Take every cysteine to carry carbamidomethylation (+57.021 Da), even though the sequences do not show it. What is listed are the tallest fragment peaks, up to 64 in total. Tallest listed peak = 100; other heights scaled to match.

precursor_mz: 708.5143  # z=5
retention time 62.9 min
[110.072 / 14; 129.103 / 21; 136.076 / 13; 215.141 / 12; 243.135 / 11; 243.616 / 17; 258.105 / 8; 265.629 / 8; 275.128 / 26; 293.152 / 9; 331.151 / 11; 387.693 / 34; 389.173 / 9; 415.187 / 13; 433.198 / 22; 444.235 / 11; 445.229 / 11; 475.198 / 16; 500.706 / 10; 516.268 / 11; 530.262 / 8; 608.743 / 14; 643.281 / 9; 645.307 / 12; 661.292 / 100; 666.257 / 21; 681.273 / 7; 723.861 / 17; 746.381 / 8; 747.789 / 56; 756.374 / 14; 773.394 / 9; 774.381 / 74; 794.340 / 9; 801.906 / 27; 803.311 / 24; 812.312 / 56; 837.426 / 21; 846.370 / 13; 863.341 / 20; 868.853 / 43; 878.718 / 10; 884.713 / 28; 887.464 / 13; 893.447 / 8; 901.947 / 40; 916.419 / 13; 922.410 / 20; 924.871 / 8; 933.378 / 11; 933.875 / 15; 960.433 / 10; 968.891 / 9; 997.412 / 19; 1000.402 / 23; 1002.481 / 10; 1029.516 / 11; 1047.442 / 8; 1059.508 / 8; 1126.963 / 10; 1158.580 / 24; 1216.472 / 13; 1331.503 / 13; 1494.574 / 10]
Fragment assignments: Imm-H = 110.072 | Imm-Y = 136.076 | int(EL-CO) = 215.141 | int(EL) = 243.135 | b(5) 2+ = 265.629 | b(2) = 275.128 | b(6) 2+ = 331.151 | b(7) 2+ = 387.693 | b(4)-H2O = 415.187 | b(4) = 433.198 | b(8) 2+ = 444.235 | int(GVKC) = 445.229 | y(4) = 475.198 | y(8) 2+ = 500.706 | b(10) 2+ = 530.262 | y(10) 2+ = 608.743 | b(6)-H2O = 643.281 | b(6) = 661.292 | y(11) 2+ = 666.257 | b(13) 2+ = 723.861 | a(7) = 746.381 | y(12) 2+ = 747.789 | b(7)-H2O = 756.374 | b(14) 2+ = 773.394 | b(7) = 774.381 | y(20) 3+ = 794.340 | b(15) 2+ = 801.906 | y(13)-H2O 2+ = 803.311 | y(13) 2+ = 812.312 | b(16) 2+ = 837.426 | y(22) 3+ = 846.370 | y(7) = 863.341 | y(14) 2+ = 868.853 | y(23) 3+ = 884.713 | b(8) = 887.464 | b(17) 2+ = 901.947 | y(24) 3+ = 922.410 | y(15) 2+ = 933.378 | y(15) 2+ isotope = 933.875 | y(16) 2+ = 968.891 | y(17) 2+ = 997.412 | y(8) = 1000.402 | b(10) = 1059.508 | y(19) 2+ = 1126.963 | b(11) = 1158.580 | y(10) = 1216.472 | y(11) = 1331.503 | y(12) = 1494.574
What it could be:
- HHGTPMLLDGVKCVGAELEYDSEHSDWHGFD (high, 98%)
Mods: only the fixed ones | Elemental formula: C154H220N42O51S2 | Theoretical neutral mass: 3537.5354 Da | Matched intensity: 86% | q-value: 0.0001 | Protein: Adipose-secreted signaling protein (ADISSP, Q9GZN8) | Residues: 144-174 | Residues the ladder does not order: G3-T4, S22-E23, S25-W27, H28-D31

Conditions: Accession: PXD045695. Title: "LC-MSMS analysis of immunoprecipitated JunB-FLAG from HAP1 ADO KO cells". organism=Homo sapiens. Sample conditions: strain: HAP1; material: cells; genotype: ADO knockout, transfected with JUNB-FLAG plasmid; health: chronic myelogenous leukemia derived cell line; treatment: non-targeting control siRNA; dose: 25 nM siRNA; medium: IMDM; extract: JUNB-FLAG immunoprecipitation (Flag-Trap), Arg-C digest. Peptides were fragmented with HCD and the spectra were recorded on Orbitrap Eclipse.